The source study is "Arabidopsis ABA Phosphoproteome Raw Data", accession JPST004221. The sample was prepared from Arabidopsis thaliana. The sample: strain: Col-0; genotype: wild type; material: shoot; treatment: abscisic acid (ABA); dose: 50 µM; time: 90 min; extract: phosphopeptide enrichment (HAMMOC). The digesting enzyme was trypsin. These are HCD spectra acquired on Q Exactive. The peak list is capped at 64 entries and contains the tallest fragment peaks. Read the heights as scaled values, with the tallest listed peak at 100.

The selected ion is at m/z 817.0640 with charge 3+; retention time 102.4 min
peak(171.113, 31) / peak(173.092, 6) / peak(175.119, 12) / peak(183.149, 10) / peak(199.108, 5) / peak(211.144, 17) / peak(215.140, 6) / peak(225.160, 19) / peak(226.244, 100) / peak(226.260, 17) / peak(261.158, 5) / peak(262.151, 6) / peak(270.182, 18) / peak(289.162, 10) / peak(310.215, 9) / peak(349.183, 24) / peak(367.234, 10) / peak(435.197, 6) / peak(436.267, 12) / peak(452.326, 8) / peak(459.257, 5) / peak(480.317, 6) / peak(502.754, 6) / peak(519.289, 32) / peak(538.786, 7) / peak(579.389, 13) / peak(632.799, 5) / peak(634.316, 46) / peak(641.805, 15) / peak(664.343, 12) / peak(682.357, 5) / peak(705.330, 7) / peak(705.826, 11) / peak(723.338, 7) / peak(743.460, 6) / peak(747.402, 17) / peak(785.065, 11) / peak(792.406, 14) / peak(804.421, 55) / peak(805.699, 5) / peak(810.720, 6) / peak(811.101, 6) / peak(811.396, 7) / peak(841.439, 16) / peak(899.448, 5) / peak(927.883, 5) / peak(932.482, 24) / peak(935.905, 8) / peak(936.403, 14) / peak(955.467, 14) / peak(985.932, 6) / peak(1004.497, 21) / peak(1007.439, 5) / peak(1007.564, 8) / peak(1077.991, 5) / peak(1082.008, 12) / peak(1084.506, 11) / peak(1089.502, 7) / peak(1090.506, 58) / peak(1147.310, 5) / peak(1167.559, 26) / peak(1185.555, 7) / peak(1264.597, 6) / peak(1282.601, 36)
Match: GLVPLVGSNNESW[Trp->Kynurenin]C[Carbamidomethyl]QGLDGLSSR (fairly confident, 85%)
Modified residues: oxidation to kynurenine on W13 and carbamidomethylation on C14
Elemental formula: C102H165N31O37S
Mass error: -0.1 ppm
Cleavages seen: 13 of 22
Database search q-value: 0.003
Residues whose order the peaks leave open: G1-L2, G7-C14, G19-L20
Annotation: 171.113 -> b2 | 175.119 -> y1 | 183.149 -> int(PL-28) | 211.144 -> int(PL) | 262.151 -> y2 | 270.182 -> b3 | 310.215 -> int(LVP) | 349.183 -> y3 | 367.234 -> b4 | 452.326 -> a5 | 480.317 -> b5 | 519.289 -> y5 | 579.389 -> b6 | 634.316 -> y6 | 747.402 -> y7 | 804.421 -> y8 | 811.396 -> precursor-17^3+ | 932.482 -> y9 | 935.905 -> y17^2+ | 936.403 -> y17^2+ M+1 | 1090.506 -> y20^2+